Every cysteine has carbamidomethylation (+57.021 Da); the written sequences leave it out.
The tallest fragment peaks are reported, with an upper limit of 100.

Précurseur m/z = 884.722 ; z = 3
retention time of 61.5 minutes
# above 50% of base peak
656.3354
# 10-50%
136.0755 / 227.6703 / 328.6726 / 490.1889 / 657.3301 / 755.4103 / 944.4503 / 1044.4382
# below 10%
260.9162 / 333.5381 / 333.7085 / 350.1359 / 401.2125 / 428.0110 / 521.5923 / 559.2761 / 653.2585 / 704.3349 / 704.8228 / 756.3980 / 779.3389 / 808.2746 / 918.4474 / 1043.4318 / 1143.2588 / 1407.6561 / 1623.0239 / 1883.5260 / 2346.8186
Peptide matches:
  YADIESSNYMAPYDNYVPSAPER (strong)
Molecular formula: C117H166N28O41S; Calculated mass: 2651.1486 Da; Intensity explained: 54%; Cleavages seen: 7 of 22; Taxon: Homo sapiens; Measured neutral mass: 2651.144 Da; Order taken from the database: Y1-D3, I4-Y9, M10-A11, P12-Y16, S19-A20, P21-R23
Identified fragments:
  136.08 imm(Y)
  328.67 y6(2+)
  350.14 b3
  401.21 y3
  559.28 y5
  653.26 int. PYDNY
  656.34 y6
  704.33 y12(2+)
  755.41 y7
  1043.43 b9
  1407.66 y12

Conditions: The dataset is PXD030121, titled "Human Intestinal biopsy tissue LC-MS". Taxonomy: Homo sapiens. The sample: material: colon biopsy tissue; clinical group: severe ulcerative colitis; treatment: none (no infliximab history). Enzyme used for proteolysis: trypsin. Recorded with HCD fragmentation (instrument: Orbitrap Exploris 480).